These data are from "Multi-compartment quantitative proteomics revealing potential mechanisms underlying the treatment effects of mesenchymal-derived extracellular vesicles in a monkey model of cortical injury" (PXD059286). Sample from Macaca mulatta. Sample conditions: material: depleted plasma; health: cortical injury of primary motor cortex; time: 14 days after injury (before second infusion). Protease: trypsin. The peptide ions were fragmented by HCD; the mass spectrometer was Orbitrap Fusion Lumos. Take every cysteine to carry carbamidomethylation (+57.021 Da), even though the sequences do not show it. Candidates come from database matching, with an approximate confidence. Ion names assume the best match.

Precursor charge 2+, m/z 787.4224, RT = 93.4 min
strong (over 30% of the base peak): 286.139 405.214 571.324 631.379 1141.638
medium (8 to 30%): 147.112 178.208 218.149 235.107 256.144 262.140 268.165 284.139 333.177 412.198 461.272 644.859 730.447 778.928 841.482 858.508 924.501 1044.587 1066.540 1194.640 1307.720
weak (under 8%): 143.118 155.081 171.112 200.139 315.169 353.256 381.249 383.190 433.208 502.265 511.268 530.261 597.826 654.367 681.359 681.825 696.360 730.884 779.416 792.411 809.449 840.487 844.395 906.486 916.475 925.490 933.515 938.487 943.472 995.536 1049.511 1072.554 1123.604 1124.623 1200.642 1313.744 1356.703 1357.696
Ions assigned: 1141.638 -> y10; 286.139 -> b3; 571.324 -> y10++; 631.379 -> y6; 405.214 -> a4; 730.447 -> y7; 218.149 -> y2; 1044.587 -> y9; 412.198 -> int. PWQ; 841.482 -> y8-NH3; 644.859 -> y11++; 284.139 -> int. PW; 461.272 -> y4; 858.508 -> y8; 147.112 -> y1; 333.177 -> y3; 256.144 -> int. PW-CO; 730.884 -> y13++; 943.472 -> b8; 1357.696 -> b12 13C; 511.268 -> int. PWQV; 502.265 -> a5; 1356.703 -> b12; 1124.623 -> y10-NH3; 433.208 -> b4; 844.395 -> b7; 200.139 -> y2-H2O; 840.487 -> y8-H2O; 171.112 -> b2; 143.118 -> a2; 530.261 -> b5; 315.169 -> y3-H2O
Peptide: LGDFPWQVGIKDAK
Match confidence: secure
Modified residues: none | Monoisotopic mass: 1572.8300 Da | Mass error: +0.1 ppm | Explained intensity: 70% | Bond coverage: 12 of 13
Probably mixed in: GPLLKQELSSFIDK [z=2] - 155.081 -> b2; 262.140 -> y2; 268.165 -> b3; 381.249 -> b4; 696.360 -> y6; 938.487 -> y8; 1066.540 -> y9; 1194.640 -> y10; 1307.720 -> y11; 1313.744 -> b12